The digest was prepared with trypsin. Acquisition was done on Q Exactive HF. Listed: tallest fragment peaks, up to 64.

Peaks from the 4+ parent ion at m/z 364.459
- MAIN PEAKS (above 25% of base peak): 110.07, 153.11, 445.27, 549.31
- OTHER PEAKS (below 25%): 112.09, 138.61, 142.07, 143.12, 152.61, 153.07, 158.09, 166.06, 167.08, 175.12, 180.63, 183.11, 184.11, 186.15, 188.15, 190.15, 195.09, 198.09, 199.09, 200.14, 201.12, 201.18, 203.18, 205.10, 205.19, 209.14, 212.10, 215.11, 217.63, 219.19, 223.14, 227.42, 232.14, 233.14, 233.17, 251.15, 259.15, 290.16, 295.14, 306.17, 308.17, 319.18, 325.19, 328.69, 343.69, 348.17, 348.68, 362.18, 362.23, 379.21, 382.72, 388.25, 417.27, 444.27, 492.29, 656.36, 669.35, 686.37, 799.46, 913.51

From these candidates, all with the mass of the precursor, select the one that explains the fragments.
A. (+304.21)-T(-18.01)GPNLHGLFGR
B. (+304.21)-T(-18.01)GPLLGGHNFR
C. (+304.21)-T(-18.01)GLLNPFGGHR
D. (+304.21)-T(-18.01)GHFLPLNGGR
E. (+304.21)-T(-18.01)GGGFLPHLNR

It is A, (+304.21)-T(-18.01)GPNLHGLFGR. Matched ions (b and y): 11 for A, 4 for B, 3 for C, 4 for D and 3 for E.

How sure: 0.90
Fragment ions: immonium H = 110.07; immonium R-NH3 = 112.09; y1-NH3 = 158.09; y1 = 175.12; internal PN-CO = 184.11; internal HG = 195.09; internal FG = 205.10; internal PN = 212.10; y2-NH3 = 215.11; y2 = 232.14; internal LH = 251.15; internal LHG = 308.17; internal PNL = 325.19; y6++ = 343.69; y3-NH3 = 362.18; y3 = 379.21; b1 = 388.25; a2 = 417.27; b2 = 445.27; y4 = 492.29; y5 = 549.31; b4 = 656.36; y6-NH3 = 669.35; y6 = 686.37; y7 = 799.46